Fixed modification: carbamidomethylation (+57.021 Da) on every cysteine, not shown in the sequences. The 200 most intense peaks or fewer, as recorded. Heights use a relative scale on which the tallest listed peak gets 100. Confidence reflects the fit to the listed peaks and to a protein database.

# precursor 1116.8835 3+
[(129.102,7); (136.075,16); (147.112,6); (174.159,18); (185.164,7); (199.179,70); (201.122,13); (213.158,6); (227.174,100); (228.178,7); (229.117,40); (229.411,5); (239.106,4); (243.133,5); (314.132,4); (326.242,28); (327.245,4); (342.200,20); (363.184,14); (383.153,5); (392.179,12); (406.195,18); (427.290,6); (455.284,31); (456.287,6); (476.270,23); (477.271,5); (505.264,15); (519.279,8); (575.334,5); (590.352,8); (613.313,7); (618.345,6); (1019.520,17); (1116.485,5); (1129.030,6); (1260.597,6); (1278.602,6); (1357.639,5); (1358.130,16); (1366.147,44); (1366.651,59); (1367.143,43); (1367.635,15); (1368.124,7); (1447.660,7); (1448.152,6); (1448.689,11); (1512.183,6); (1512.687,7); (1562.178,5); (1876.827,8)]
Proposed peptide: ILVEYPDTSLVIEGHTDSTGSDTTNQVLSEK, probability 90%
PTMs: none; Molecular formula: C143H230N36O56; Calculated monoisotopic mass: 3347.6256 Da; Error: +0.9 ppm; Cleavages seen: 11 of 30; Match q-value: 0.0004; Measured neutral mass: 3347.629 Da; Order not fixed by the main ion series: P6-E13, G14-T19, G20-D22, T23-Q26, S29-E30
Marked peaks: y(1)-H2O 129.102, imm(Y) 136.075, y(1) 147.112, int. LV-CO 185.164, a(2) 199.179, int. SL 201.122, int. LV 213.158, b(2) 227.174, b(2) iso1 228.178, int. VE 229.117, int. IE 243.133, int. PDT 314.132, b(3) 326.242, b(3) iso1 327.245, int. LVE 342.200, y(3) 363.184, int. VEY 392.179, a(4) 427.290, b(4) 455.284, b(4) iso1 456.287, y(4) 476.270, y(4) iso1 477.271, int. LVEY 505.264, y(5) 575.334, a(5) 590.352, int. PDTSLV 613.313, b(5) 618.345, y(9) 1019.520, y(12)-H2O 1260.597, y(12) 1278.602, y(26)-NH3²⁺ 1357.639, y(26)-NH3²⁺ iso1 1358.130, y(26)²⁺ 1366.147, y(26)²⁺ iso1 1366.651, y(26)²⁺ iso2 1367.143, y(26)²⁺ iso3 1367.635, y(27)²⁺ 1447.660, y(27)²⁺ iso1 1448.152, y(14)-H2O 1448.689, y(28)²⁺ 1512.183, y(28)²⁺ iso1 1512.687, y(18) 1876.827

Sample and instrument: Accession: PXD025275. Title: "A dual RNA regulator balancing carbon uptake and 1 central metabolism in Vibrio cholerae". The sample was obtained from Vibrio cholerae O1 biovar El Tor str. N16961. The sample: material: cell lysate immunoprecipitate; genotype: wild type with empty vector control; treatment: anti-FLAG pull-down; medium: LB; time: mid-log phase. Enzyme used for proteolysis: trypsin. Instrument and fragmentation method: Q Exactive Plus, HCD.